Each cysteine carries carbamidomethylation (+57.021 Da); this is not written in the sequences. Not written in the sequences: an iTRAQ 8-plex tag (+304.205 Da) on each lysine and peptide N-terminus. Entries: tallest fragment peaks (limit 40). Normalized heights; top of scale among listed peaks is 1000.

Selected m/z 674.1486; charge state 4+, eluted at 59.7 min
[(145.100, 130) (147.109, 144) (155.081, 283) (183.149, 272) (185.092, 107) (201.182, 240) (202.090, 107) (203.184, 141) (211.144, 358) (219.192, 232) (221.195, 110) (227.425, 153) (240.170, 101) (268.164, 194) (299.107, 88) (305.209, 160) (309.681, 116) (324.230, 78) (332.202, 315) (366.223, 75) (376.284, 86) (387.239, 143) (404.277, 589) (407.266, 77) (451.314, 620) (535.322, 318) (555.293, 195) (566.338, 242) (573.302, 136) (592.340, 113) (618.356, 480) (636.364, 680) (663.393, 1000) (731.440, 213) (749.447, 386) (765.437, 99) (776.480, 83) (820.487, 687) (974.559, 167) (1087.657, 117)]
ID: VMTIAPGLFGTPLLTTLPDK, 0.99
Theoretical neutral mass: 2692.5699 Da
Matched intensity: 75%
Neutral mass: 2692.565 Da
Stretches of unproven order: P6-G7, F9-T16
Marked peaks: {"y1": 451.314, "y2": 566.338, "y3": 663.393, "y3^2": 332.202, "y4": 776.480, "b1": 404.277, "b2": 535.322, "b3": 636.364, "b4": 749.447, "b5": 820.487, "b7": 974.559, "b8": 1087.657, "b3-H2O": 618.356, "b4-H2O": 731.440, "a1": 376.284, "PG internal": 155.081, "PL-CO internal": 183.149, "PL internal": 211.144, "PGL internal": 268.164, "PGLFGT internal": 573.302, "cleaved tag": 305.209}

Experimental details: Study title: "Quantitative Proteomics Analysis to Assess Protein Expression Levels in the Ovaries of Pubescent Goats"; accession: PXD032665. Organism of origin: Capra hircus. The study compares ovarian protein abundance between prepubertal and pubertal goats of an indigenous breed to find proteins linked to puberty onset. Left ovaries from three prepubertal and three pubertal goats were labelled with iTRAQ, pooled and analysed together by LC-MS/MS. Sample conditions: strain: Anhui white goat; material: ovary; itraq mix: prepubertal and pubertal ovaries. Protein cleavage by trypsin. Instrument = Q Exactive HF.